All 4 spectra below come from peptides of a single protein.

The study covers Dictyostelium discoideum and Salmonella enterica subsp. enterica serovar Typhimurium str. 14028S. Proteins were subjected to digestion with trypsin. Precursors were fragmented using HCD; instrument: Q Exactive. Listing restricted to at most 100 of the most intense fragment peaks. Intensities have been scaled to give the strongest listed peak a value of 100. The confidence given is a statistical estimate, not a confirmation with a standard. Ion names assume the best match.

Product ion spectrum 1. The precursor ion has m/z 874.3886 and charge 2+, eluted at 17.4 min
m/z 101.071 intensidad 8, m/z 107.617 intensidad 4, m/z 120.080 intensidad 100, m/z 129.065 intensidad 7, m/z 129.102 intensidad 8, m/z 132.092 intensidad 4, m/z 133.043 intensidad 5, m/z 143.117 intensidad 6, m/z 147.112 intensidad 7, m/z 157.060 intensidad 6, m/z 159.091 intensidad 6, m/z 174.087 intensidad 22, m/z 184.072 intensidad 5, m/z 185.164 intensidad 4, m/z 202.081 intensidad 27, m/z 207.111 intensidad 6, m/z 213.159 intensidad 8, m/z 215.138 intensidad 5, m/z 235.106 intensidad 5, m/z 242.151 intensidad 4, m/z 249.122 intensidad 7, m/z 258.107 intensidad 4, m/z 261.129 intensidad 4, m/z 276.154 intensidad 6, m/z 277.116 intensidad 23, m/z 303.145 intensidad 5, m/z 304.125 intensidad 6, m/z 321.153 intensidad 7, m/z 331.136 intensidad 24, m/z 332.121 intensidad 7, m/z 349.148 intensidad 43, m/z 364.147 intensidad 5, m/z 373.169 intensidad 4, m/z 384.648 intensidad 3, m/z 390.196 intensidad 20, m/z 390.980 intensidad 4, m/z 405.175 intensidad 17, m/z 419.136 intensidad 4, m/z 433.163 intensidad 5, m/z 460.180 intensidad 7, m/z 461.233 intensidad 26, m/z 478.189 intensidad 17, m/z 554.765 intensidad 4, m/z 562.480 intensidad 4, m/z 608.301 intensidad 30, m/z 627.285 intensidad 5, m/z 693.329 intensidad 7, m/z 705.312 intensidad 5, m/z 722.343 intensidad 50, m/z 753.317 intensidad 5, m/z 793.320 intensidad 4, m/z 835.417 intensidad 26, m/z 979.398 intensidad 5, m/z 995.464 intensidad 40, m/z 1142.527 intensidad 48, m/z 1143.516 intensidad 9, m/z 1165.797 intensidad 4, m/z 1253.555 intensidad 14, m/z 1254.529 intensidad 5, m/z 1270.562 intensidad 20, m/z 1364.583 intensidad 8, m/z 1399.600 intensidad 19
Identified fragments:
Imm-Q: 101.071
Imm-F: 120.080
y1-H2O: 129.102
Imm-C(cam): 133.043
y1: 147.112
a2: 174.087
b2-H2O: 184.072
b2: 202.081
int SF-CO: 207.111
int SF: 235.106
int FE-CO: 249.122
int EQ: 258.107
y2: 276.154
int FE: 277.116
a3: 321.153
b3-H2O: 331.136
b3-NH3: 332.121
b3: 349.148
int SFE: 364.147
y3-NH3: 373.169
y3: 390.196
int FEQ: 405.175
b4-H2O: 460.180
y4: 461.233
b4: 478.189
y5: 608.301
y10-NH3^2: 627.285
y6-NH3: 705.312
y6: 722.343
b6: 753.317
y7: 835.417
y8: 995.464
y9: 1142.527
y10-NH3: 1253.555
Sequences that fit:
  NSFEQFC[Carbamidomethyl]INFANEK	very high, 99%

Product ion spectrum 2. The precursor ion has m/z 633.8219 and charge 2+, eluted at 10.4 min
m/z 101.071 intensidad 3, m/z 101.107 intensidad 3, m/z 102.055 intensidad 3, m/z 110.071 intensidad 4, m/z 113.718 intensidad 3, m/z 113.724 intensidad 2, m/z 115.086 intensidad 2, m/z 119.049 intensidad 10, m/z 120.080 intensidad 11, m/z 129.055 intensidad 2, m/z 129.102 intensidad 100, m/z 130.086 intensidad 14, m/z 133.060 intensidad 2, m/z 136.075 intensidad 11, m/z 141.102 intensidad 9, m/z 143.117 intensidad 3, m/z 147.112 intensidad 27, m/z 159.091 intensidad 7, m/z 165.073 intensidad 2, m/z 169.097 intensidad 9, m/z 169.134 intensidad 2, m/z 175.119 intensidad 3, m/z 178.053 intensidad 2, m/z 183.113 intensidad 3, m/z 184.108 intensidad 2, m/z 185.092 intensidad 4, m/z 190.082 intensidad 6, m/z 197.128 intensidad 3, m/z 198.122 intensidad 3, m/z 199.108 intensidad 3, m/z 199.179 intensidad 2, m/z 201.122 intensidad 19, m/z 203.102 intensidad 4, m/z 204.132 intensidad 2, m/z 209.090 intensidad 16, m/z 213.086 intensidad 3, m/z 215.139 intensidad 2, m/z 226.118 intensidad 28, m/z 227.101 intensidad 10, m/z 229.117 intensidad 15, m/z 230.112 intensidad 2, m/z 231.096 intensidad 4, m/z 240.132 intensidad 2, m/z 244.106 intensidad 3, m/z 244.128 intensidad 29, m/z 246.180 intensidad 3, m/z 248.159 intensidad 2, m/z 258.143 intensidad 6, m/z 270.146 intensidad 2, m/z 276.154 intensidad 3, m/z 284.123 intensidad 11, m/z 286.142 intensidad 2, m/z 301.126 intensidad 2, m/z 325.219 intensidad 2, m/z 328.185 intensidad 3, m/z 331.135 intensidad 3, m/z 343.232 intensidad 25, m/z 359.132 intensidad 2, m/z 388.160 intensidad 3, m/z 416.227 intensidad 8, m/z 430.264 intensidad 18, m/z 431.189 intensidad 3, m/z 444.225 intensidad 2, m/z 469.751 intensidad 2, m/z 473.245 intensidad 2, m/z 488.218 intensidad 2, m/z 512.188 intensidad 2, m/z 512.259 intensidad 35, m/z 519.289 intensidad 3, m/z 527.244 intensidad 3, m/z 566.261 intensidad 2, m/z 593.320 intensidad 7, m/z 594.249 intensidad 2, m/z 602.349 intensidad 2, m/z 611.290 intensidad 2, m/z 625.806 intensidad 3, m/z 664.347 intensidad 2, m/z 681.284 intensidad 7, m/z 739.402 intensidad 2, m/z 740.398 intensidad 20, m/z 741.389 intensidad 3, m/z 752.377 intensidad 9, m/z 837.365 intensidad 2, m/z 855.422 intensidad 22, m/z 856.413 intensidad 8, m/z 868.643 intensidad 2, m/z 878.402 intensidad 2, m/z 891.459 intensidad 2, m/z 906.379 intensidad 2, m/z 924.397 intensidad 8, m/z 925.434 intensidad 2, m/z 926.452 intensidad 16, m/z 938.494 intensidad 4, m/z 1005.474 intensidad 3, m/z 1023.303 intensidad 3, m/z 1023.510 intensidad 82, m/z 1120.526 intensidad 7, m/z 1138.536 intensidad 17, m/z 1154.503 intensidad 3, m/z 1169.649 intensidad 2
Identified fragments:
a1: 101.107
Imm-F: 120.080
y1-H2O: 129.102
y1-NH3: 130.086
Imm-Y: 136.075
int PA-CO: 141.102
y1: 147.112
int PA: 169.097
int PV-CO: 169.134
int SP: 185.092
int PV: 197.128
int DP: 213.086
b2-H2O: 226.118
b2-NH3: 227.101
b2: 244.128
y2: 246.180
int DPA: 284.123
y3: 343.232
y4: 430.264
int PADF: 431.189
y9^2: 512.259
b5: 527.244
y5: 593.320
int PADFY: 594.249
int PADFYS: 681.284
y6: 740.398
y7: 855.422
b8: 924.397
y8: 926.452
y9: 1023.510
b10: 1120.526
y10: 1138.536
Sequences that fit:
  KDPADFYSPVK	very high, 99%
Apparently also in the isolation window: DLVAQHLNVEK (2+, m/z 633.35): b2 229.117, y2 276.154, b3 328.185, y5 602.349, y6 739.402, b8 891.459

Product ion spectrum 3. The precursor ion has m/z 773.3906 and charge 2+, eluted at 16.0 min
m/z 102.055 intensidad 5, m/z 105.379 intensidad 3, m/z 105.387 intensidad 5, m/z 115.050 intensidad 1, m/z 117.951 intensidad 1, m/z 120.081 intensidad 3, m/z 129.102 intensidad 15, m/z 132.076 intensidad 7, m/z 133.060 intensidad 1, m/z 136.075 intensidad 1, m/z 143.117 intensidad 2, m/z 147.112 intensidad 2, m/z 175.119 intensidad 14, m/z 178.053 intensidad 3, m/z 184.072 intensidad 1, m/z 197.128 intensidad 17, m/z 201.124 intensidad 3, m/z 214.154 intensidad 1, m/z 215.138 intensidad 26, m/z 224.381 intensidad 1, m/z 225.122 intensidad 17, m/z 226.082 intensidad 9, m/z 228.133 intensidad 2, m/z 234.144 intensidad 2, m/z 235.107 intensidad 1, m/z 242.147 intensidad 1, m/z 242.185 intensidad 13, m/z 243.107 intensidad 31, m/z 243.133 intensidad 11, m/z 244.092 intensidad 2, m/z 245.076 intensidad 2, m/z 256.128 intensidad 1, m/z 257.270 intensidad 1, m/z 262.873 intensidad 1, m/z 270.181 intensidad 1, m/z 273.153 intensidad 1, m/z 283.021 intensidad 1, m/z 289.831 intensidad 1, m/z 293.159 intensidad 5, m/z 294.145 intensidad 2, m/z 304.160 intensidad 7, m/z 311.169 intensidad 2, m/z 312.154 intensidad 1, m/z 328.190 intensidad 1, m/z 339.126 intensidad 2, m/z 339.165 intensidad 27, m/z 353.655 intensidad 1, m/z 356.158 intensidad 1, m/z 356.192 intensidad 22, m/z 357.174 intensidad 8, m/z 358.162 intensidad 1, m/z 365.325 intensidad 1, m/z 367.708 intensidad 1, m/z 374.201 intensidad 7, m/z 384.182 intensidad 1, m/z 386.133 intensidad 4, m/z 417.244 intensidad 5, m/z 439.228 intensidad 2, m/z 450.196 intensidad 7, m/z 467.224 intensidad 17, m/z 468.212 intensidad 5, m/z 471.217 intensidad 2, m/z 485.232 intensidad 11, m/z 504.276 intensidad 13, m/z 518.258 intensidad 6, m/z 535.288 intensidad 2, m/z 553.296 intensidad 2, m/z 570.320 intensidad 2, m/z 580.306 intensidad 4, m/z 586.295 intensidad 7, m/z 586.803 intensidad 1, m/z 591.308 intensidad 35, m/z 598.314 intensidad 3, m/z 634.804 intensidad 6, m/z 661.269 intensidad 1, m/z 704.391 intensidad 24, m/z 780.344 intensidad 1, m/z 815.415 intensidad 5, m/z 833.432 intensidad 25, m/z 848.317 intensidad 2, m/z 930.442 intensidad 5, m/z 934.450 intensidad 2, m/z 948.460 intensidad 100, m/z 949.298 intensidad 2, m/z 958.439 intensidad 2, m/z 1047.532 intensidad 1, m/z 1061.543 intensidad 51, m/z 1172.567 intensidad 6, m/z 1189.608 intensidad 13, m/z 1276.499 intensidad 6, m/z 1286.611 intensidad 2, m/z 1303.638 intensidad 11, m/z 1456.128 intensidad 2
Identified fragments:
a1: 102.055
y1: 175.119
int LS: 201.124
int QI-CO: 214.154
a2: 215.138
b2-H2O: 225.122
int LN: 228.133
int QI: 242.147
int NQ: 243.107
b2: 243.133
int DE: 245.076
y2: 304.160
b3-H2O: 339.165
int LNQ: 356.192
b3: 357.174
int IDE: 358.162
y3: 417.244
b4-H2O: 467.224
b4-NH3: 468.212
int NQID: 471.217
b4: 485.232
y4: 504.276
a5: 570.320
b5-H2O: 580.306
y10-H2O^2: 586.295
y5: 591.308
b5: 598.314
y6: 704.391
y7-H2O: 815.415
y7: 833.432
y8-H2O: 930.442
y8: 948.460
y9: 1061.543
y10-NH3: 1172.567
y10: 1189.608
y11-NH3: 1286.611
y11: 1303.638
Sequences that fit:
  ELNQIDELSSLER	very high, 99%

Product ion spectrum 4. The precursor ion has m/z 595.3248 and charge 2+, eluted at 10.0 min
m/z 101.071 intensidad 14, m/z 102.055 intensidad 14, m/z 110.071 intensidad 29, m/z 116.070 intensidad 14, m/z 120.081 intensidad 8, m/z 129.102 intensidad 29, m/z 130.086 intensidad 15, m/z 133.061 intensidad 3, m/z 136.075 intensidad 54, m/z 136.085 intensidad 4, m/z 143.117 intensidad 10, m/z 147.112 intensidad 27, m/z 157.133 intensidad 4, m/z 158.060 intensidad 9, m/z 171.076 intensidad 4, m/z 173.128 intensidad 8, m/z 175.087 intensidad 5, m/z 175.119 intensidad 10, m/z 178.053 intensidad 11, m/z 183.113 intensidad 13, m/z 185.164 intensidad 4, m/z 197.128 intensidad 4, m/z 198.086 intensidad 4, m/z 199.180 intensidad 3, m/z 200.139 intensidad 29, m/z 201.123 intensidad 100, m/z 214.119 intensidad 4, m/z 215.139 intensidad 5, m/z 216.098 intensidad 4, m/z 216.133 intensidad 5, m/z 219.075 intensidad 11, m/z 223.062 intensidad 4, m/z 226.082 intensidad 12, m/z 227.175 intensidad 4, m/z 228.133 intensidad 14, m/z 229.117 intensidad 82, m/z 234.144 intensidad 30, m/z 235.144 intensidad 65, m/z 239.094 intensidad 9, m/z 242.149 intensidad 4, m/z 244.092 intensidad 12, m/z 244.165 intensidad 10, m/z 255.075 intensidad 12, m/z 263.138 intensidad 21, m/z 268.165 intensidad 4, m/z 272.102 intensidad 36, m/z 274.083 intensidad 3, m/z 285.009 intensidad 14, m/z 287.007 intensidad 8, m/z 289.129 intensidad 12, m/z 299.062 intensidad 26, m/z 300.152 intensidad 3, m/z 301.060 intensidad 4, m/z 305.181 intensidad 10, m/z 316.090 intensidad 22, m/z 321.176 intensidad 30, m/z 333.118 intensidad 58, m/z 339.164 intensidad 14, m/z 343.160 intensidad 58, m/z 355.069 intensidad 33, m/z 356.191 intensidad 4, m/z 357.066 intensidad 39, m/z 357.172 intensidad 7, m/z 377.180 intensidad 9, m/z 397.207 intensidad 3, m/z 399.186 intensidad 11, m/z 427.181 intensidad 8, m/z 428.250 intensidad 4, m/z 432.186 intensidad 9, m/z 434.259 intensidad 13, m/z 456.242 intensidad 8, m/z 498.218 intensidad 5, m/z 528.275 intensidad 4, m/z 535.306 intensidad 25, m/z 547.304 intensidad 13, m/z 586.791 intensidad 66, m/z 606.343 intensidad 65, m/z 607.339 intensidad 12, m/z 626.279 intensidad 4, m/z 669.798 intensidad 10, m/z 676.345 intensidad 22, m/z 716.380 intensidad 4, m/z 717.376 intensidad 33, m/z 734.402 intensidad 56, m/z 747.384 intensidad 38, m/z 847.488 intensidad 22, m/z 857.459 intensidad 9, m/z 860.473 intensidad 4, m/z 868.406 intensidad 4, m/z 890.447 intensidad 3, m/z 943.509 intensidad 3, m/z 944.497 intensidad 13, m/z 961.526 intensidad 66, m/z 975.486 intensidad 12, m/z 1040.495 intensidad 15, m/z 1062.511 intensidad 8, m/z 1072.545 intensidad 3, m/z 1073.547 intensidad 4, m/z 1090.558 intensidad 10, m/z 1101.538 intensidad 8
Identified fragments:
Imm-Q: 101.071
Imm-E: 102.055
y1-H2O: 129.102
y1-NH3: 130.086
y1: 147.112
a2: 201.123
y2-H2O: 216.133
b2: 229.117
y2: 234.144
y3: 321.176
b3: 343.160
int NLQ: 356.191
a4: 428.250
y4: 434.259
b4: 456.242
y5: 535.306
y6: 606.343
y7-NH3: 717.376
y7: 734.402
y8: 847.488
y9-H2O: 943.509
y9-NH3: 944.497
y9: 961.526
y10-NH3: 1073.547
Sequences that fit:
  VENLQATLSSK	very high, 99%
Apparently also in the isolation window: QSDLAEIEASK (2+, m/z 595.80): b2 216.098, y3 305.181, y5 547.304, y6 676.345, y7 747.384, y8 860.473

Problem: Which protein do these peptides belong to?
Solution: Myosin-I heavy chain (myoI, Q9U1M8, Dictyostelium discoideum).